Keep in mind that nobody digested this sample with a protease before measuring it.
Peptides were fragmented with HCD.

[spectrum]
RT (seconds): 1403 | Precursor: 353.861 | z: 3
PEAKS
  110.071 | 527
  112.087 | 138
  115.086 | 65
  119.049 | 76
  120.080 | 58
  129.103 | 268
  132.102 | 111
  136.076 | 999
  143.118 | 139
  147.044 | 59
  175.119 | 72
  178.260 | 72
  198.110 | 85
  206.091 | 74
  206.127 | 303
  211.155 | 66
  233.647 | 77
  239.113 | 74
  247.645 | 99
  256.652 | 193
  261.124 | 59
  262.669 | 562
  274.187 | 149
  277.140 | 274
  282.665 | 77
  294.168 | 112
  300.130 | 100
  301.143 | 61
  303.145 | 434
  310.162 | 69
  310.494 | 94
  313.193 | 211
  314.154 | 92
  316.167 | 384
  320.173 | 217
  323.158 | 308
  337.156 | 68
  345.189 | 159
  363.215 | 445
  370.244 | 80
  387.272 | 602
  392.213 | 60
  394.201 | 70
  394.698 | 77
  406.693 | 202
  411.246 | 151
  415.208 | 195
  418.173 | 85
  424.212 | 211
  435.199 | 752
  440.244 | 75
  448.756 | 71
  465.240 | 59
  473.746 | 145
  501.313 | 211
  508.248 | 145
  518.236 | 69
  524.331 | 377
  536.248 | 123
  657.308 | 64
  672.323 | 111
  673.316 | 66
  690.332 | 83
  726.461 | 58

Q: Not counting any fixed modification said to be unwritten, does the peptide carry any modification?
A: No, there is none to report.

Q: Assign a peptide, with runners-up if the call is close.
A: YRDTHRVL (high, 99%)

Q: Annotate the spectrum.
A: H immonium at 110.07 | R-17 immonium at 112.09 | y1 at 132.10 | Y immonium at 136.08 | internal TH at 239.11 | y4^2 at 262.67 | internal HR at 294.17 | b2-17 at 303.15 | y5^2 at 313.19 | b2 at 320.17 | b5^2 at 337.16 | y3-17 at 370.24 | y3 at 387.27 | b6-17^2 at 406.69 | b6^2 at 415.21 | b3-17 at 418.17 | b3 at 435.20 | y7-17^2 at 440.24 | y7^2 at 448.76 | b4-18 at 518.24 | y4 at 524.33 | b4 at 536.25

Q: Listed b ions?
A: b2, b3, b4, b5 and b6.

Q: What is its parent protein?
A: Dol-P-Man:Man(7)GlcNAc(2)-PP-Dol alpha-1,6-mannosyltransferase (ALG12, Q9BV10), residues 444 to 451.

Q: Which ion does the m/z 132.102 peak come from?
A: The peak at m/z 132.102 comes from y1, that is, the last residue (L), charge 1+.